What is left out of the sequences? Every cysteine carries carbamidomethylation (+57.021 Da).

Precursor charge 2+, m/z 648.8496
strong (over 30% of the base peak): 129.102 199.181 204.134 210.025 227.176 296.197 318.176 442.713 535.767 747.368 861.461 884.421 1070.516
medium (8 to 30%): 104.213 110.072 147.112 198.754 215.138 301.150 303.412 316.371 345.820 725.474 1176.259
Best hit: IISVHENSVNGK
How sure: near certain, 99%
Formula: C55H93N17O19
Backbone bonds with an ion: 6 of 11
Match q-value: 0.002
Neutral mass: 1295.685 Da
Order not fixed by the main ion series: S3-V4, E6-V9
Peak assignments: 1070.516 = y_10 | 199.181 = a_2 | 884.421 = y_8 | 442.713 = y_8^2 | 227.176 = b_2 | 296.197 = b_3-H2O | 747.368 = y_7 | 535.767 = y_10^2 | 129.102 = y_1-H2O | 318.176 = y_3 | 204.134 = y_2 | 301.150 = y_3-NH3 | 110.072 = Imm-H | 147.112 = y_1

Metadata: Protein cleavage by trypsin. MS instrument: Q Exactive | fragmentation: HCD.